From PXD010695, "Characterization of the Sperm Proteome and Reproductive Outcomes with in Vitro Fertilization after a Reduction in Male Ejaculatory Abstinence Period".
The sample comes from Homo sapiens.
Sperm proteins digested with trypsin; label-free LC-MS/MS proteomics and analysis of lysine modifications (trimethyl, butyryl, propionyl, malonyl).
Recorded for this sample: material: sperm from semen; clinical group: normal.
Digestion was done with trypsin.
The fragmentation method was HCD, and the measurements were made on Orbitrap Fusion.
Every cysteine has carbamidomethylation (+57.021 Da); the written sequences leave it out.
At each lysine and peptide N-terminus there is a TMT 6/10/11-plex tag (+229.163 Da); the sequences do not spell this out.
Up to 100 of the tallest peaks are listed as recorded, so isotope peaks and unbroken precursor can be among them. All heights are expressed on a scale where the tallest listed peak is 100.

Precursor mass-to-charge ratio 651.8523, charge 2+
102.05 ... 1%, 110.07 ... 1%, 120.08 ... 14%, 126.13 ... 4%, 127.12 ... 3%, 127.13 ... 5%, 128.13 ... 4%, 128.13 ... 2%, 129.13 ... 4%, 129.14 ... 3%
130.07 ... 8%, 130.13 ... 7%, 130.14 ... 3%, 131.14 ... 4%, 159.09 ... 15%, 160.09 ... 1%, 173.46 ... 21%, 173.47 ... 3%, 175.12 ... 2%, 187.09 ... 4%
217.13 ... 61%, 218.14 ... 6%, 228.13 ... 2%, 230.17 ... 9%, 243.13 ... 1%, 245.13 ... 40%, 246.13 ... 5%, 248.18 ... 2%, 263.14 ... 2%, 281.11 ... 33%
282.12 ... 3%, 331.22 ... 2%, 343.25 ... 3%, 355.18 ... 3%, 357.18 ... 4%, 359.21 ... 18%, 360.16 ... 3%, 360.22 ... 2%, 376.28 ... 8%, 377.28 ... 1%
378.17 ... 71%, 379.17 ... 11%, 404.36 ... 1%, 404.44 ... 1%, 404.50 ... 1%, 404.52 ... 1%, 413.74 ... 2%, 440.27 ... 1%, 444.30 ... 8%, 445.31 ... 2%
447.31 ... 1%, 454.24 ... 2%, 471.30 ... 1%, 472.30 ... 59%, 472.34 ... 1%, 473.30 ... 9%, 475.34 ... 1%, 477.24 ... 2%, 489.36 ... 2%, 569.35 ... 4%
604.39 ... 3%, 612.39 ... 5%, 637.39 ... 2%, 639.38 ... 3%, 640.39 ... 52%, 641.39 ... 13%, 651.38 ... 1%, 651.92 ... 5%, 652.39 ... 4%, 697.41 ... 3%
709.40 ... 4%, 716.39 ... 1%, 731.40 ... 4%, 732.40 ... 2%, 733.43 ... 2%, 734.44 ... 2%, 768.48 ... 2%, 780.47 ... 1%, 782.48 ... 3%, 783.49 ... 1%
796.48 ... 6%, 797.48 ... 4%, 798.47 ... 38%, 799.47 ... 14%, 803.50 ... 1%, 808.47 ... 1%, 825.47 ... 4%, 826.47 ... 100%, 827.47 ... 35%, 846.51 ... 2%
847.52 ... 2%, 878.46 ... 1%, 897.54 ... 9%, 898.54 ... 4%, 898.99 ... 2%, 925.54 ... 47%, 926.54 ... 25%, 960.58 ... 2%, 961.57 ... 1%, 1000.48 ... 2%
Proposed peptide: EIPAWVPFD (prob. 99%)
Modifications: only the fixed ones
Chemical formula: C61[13C]4H92N11[15N]O16
Mass error: +3.2 ppm
Intensity explained: 84%
Source protein: Zinc-alpha-2-glycoprotein (AZGP1, P25311)
Position in protein: 150-158
Species: Homo sapiens
Neutral mass: 1301.690 Da
Cleavage: one end was not made by the enzyme
Annotation:
826.47,b5
378.17,y3
217.13,internal PF-CO
472.30,b2
640.39,b4
925.54,b6
245.13,internal PF
798.47,a5
827.47,b5 13C
281.11,y2
926.54,b6 13C
359.21,b1
159.09,imm(W)
799.47,a5 13C
120.08,imm(F)
641.39,b4 13C
379.17,y3 13C
897.54,a6
230.17,intact tag
473.30,b2 13C
444.30,a2
130.13,tag reporter
218.14,internal PF-CO 13C
246.13,internal PF 13C
127.13,tag reporter
612.39,a4
129.13,tag reporter
126.13,tag reporter
131.14,tag reporter
898.54,a6 13C
569.35,b3
128.13,tag reporter
130.14,tag reporter
127.12,tag reporter
129.14,tag reporter
282.12,y2 13C
360.16,y3-H2O
355.18,internal PAW
128.13,tag reporter
477.24,y4
454.24,internal PAWV
331.22,a1
445.31,a2 13C
360.22,b1 13C
102.05,imm(E)
160.09,imm(W) 13C